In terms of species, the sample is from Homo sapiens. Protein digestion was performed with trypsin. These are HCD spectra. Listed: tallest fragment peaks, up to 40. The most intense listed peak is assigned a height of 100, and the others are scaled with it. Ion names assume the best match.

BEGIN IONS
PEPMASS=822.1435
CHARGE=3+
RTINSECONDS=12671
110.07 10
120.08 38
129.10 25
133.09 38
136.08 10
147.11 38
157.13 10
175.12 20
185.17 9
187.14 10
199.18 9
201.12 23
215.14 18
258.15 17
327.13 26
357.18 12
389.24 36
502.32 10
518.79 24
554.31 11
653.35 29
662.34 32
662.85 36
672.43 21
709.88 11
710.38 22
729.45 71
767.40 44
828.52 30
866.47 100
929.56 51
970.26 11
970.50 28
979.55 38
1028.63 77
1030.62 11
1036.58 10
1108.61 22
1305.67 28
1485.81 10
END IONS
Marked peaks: y(1)-H2O at 129.10 | y(1) at 147.11 | internal-TI-CO at 187.14 | a(2) at 201.12 | internal-TI at 215.14 | y(2)-H2O at 258.15 | internal-IGAD at 357.18 | y(3) at 389.24 | y(4) at 502.32 | b(10)²⁺ at 518.79 | b(11)²⁺ at 554.31 | b(13)-H2O²⁺ at 653.35 | b(13)²⁺ at 662.34 | b(13)²⁺+i at 662.85 | y(6) at 672.43 | b(14)-H2O²⁺ at 709.88 | b(14)-NH3²⁺ at 710.38 | y(7) at 729.45 | b(7) at 767.40 | y(8) at 828.52 | b(8) at 866.47 | y(9) at 929.56 | b(9) at 979.55 | y(10) at 1028.63 | b(10) at 1036.58 | b(13)-H2O at 1305.67
Candidate: DLRAPDVVIGADTIVTVGGLILEK
Assignment confidence: 0.90
Mods: none | Mass error: +5.6 ppm | Protein: Probable bifunctional dTTP/UTP pyrophosphatase/methyltransferase protein (ASMTL, O95671) | Location: 77-100 | Protein's organism: Homo sapiens | Neutral mass: 2463.409 Da | Order not shown by the fragments: D1-V7, D12-T13, G19-L20, L22-E23